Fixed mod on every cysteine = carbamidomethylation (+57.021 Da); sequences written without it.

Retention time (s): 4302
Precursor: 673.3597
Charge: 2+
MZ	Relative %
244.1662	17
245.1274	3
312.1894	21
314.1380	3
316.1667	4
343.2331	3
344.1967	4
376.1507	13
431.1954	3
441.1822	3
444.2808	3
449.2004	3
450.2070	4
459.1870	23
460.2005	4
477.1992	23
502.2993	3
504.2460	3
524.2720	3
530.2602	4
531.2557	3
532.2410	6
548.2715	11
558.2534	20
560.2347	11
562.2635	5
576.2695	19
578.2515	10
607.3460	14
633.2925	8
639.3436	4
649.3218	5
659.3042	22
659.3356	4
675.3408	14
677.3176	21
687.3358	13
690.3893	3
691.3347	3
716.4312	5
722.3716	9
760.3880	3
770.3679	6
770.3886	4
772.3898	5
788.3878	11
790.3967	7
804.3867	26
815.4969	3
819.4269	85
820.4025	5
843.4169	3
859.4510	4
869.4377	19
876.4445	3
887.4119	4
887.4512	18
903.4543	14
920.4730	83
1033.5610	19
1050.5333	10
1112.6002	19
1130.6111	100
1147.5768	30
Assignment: VVPFVELDNASR (0.90)
Mass error: +0.8 ppm; Matched intensity: 13%; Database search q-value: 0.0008; From protein: 26S proteasome regulatory subunit rpn1 (rpn1, P87048); Protein positions: 219-230; Protein's organism: Schizosaccharomyces pombe; Precursor neutral mass: 1344.705 Da; Order not shown by the fragments: D8-R12
Explained peaks:
* 562.2635 = y5
* 675.3408 = y6 +L
* 804.3867 = y7 +E
* 903.4543 = y8 +V
* 1050.5333 = y9 +F
* 1147.5768 = y10 +P
* 245.1274 = y2-NH3
* 316.1667 = y3-NH3

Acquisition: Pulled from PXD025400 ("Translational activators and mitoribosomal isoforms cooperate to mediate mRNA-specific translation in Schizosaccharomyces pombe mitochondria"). The sample was taken from Schizosaccharomyces pombe 927. The study identifies translational activators (Cbp7, Cbp8) and partners controlling Cytb and Cox1 synthesis in fission yeast mitochondria. cMyc-tagged Cbp7, Mrh5 and Ppr4 were immunoprecipitated from mitochondrial extracts, with an untagged wild type as control, and co-purifying proteins were identified by LC-MS/MS. Conditions of this sample: material: mitochondria; extract: anti-cMyc immunoprecipitate. Enzyme used for proteolysis: trypsin. Instrument: timsTOF Pro.